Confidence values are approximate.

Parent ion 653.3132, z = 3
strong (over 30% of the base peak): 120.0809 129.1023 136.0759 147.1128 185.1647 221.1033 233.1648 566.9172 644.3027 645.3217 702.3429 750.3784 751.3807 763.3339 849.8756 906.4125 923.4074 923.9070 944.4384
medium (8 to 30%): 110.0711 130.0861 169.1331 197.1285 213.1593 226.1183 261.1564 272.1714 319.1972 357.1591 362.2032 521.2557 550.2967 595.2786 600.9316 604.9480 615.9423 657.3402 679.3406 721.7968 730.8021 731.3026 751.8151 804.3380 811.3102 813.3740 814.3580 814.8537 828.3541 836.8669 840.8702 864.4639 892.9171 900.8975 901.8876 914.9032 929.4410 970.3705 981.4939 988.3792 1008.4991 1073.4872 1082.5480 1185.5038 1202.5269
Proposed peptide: VIAGMNAVEENQGPGESQK 99%
Mods: none; Mass error: -1.7 ppm; Explained intensity: 25%; Source protein: DNA (cytosine-5)-methyltransferase 3A (DNMT3A, Q9Y6K1); Protein positions: 220-238; Precursor neutral mass: 1956.918 Da; Order not fixed by the main ion series: V1-I2, A3-A7, N11-Q12, P14-E16, S17-Q18
Fragment assignments: y1+ (147.1128); y3+ (362.2032); y6+ (645.3217); y7+ (702.3429); y9+ (944.4384); y10+ (1073.4872); y11+ (1202.5269); b2+ (213.1593); b7+ (657.3402); y1-H2O+ (129.1023); y1-NH3+ (130.0861); y8-NH3+ (813.3740); y11-NH3+ (1185.5038); a2+ (185.1647)

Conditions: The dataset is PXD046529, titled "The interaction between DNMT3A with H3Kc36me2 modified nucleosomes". Origin (species): Homo sapiens. Conditions of this sample: material: recombinant DNMT3A1 (1-427) in complex with H3Kc36me2 nucleosomes; treatment: EDC/sulfo-NHS cross-linking; extract: gel bands above DNMT3A1 1-427, tryptic digest. Cleaved with trypsin. These spectra were measured on Orbitrap Fusion Lumos.